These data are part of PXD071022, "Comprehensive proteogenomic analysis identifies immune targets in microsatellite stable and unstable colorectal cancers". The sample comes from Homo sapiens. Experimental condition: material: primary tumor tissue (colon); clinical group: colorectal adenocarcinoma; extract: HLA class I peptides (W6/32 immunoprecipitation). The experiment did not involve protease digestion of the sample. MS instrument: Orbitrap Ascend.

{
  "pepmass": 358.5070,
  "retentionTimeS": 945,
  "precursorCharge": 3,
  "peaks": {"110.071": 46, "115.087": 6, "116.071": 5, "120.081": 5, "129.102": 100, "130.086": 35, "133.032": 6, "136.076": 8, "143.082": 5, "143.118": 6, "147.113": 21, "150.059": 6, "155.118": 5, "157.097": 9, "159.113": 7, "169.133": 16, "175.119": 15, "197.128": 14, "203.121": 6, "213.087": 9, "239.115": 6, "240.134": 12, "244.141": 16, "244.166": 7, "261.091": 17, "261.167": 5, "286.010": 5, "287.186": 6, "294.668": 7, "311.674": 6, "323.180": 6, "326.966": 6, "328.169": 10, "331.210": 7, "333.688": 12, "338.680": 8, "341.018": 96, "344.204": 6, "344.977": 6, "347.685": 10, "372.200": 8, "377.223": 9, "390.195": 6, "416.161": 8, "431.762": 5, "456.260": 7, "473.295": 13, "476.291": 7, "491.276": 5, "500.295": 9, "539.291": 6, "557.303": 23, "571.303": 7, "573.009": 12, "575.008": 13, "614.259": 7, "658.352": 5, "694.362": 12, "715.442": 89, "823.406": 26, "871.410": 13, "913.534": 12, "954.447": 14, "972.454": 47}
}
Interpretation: TTRTPTHEM (high)
Modifications: none
Formula: C43H72N14O16S
Calculated mass: 1072.4971 Da
Bond coverage: 6 of 8
Protein: Phosphatidylinositol-binding clathrin assembly protein (PICALM, Q13492)
Protein positions: 459-467
Marked peaks: 110.071 = H immonium | 150.059 = y1 | 261.091 = y2-H2O | 331.210 = a3 | 416.161 = y3 | 456.260 = internal-TRTP | 539.291 = b5-H2O | 557.303 = b5 | 614.259 = y5 | 658.352 = b6 | 871.410 = y7 | 954.447 = y8-H2O | 972.454 = y8